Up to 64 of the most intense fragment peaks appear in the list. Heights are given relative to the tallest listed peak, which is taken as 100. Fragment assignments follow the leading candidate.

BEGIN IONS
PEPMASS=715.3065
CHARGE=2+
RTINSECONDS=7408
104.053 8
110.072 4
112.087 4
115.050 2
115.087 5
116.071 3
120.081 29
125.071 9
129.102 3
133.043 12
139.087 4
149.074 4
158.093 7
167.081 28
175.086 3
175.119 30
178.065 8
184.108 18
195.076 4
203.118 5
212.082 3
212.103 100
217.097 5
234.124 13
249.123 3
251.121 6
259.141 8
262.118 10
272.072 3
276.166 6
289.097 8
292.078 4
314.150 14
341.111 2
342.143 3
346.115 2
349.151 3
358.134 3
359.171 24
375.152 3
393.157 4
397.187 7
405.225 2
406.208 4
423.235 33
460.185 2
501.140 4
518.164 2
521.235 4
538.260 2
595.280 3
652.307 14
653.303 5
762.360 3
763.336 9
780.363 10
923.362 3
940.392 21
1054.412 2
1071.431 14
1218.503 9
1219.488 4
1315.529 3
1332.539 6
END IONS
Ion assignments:
* 175.119 = y1 +R
* 276.166 = y2 +T
* 423.235 = y3 +F
* 538.260 = y4 +D
* 595.280 = y5 +G
* 652.307 = y6 +G
* 780.363 = y7 +Q
* 940.392 = y8 +C[Carbamidomethyl]
* 1071.431 = y9 +M
* 1218.503 = y10 +F
* 1332.539 = y11 +N
* 212.103 = b2 +PN
* 359.171 = b3 +F
* 158.093 = y1-NH3
* 259.141 = y2-NH3
* 405.225 = y3-H2O
* 406.208 = y3-NH3
* 521.235 = y4-NH3
* 763.336 = y7-NH3
* 923.362 = y8-NH3
* 1054.412 = y9-NH3
* 1315.529 = y11-NH3
* 195.076 = b2-NH3
* 342.143 = b3-NH3
* 184.108 = a2
* 115.050 = internal-GG
* 234.124 = internal-NF-CO
* 249.123 = internal-FT
* 262.118 = internal-NF
* 289.097 = internal-C[Carbamidomethyl]Q
* 292.078 = internal-MC[Carbamidomethyl]
* 346.115 = internal-C[Carbamidomethyl]QG
* 358.134 = internal-QGGD
* 393.157 = internal-NFM
* 104.053 = imm M
* 112.087 = imm R-NH3
* 120.081 = imm F
* 133.043 = imm C(cam)
Best candidate: PNFMC[Carbamidomethyl]QGGDFTR
Confidence in the match: almost certain
Close rivals: n/a
Monoisotopic mass: 1428.5915 Da; Explained intensity: 76%; Backbone bonds with an ion: 11 of 11; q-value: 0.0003; Observed mass: 1428.598 Da; Cleavage: one end was not made by the enzyme

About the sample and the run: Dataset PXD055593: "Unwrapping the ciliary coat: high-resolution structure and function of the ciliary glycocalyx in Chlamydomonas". Sampled organism(s): Chlamydomonas reinhardtii. Experimental condition: strain: M32; genotype: wild type; material: isolated cilia. Digested with trypsin. Instrument: Q Exactive HF; fragmentation: HCD.